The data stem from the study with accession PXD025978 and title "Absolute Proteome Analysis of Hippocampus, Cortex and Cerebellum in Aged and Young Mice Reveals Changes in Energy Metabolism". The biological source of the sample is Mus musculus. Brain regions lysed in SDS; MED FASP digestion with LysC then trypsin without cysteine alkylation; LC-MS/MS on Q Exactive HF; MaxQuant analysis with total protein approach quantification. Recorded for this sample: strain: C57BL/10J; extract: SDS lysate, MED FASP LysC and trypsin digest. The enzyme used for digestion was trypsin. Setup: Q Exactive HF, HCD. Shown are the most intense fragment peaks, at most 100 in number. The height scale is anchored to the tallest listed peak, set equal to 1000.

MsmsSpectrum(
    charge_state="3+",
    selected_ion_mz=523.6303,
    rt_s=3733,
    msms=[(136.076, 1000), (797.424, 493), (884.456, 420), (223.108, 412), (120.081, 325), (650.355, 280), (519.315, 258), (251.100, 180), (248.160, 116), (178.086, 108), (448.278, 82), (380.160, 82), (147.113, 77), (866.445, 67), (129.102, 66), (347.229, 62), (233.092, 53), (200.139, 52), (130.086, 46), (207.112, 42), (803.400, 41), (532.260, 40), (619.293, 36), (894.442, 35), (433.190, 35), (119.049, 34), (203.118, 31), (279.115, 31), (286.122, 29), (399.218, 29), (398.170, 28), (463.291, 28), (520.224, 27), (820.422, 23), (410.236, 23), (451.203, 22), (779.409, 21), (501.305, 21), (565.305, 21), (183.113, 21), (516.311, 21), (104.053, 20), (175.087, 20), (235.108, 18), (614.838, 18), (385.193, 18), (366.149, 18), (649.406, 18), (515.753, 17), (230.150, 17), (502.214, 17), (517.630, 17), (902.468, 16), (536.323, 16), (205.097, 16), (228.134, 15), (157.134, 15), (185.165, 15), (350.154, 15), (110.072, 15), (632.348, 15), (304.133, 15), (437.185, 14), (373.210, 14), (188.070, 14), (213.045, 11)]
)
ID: QVIVNLVDQAGREK (fairly confident)
Modified residues: none; Calculated monoisotopic mass: 1567.8682 Da; Share of listed intensity explained: 16%
Peak labels: 129.102 (y1-H2O+), 130.086 (y1-NH3+), 147.113 (y1+), 200.139 (a2+), 228.134 (b2+), 517.630 (parent-H2O+++), 536.323 (b5-H2O+), 565.305 (y10++), 614.838 (y11++), 649.406 (b6-H2O+), 803.400 (y7+), 884.456 (y8-H2O+), 902.468 (y8+)
Another precursor seems to contribute: YSFMATVTK (2+, m/z 524.26): 248.160 (y2+), 347.229 (y3+), 398.170 (b3+), 448.278 (y4+), 519.315 (y5+), 650.355 (y6+), 797.424 (y7+)